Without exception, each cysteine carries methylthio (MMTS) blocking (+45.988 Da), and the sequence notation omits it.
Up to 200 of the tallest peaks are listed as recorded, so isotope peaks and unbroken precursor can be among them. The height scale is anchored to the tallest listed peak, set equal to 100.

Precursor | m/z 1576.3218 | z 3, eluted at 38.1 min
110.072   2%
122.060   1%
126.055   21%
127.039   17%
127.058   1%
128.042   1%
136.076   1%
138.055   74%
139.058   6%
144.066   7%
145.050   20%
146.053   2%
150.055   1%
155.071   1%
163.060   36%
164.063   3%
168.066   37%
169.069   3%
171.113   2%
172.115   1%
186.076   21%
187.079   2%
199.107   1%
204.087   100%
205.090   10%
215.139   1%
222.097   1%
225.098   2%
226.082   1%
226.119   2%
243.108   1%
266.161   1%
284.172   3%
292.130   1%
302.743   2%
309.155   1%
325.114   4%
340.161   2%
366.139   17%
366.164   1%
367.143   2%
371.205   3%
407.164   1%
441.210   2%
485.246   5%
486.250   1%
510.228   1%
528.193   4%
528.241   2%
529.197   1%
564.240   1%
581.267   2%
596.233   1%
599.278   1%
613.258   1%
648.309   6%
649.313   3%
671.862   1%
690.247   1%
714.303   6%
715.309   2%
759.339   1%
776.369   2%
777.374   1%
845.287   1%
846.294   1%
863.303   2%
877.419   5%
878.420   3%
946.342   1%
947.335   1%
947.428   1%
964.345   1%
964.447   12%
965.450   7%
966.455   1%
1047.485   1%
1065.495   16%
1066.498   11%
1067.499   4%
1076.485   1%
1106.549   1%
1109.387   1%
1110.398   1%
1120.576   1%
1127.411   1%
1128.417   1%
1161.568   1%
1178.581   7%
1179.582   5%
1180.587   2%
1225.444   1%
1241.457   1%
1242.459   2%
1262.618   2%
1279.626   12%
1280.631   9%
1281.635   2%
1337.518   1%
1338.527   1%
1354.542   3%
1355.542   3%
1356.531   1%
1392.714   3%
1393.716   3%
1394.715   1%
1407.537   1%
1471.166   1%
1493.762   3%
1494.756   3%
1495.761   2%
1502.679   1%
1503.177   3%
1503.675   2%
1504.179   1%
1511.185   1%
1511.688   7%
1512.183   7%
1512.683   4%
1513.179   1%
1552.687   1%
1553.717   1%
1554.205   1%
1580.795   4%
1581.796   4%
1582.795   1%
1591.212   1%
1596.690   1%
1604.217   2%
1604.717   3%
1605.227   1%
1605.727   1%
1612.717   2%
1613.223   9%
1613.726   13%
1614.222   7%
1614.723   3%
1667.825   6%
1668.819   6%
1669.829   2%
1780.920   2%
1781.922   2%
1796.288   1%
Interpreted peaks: -
Proposed peptide: none found
Observed mass: 4725.944 Da

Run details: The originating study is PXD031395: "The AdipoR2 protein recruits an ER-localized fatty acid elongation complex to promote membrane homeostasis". The study covers Caenorhabditis elegans and Homo sapiens. Conditions of this sample: strain: HEK293; material: cells; extract: anti-HA immunoprecipitate; method: Q Exactive HF, HCD. The peptides come from proteins digested with trypsin. The spectra were recorded with HCD fragmentation.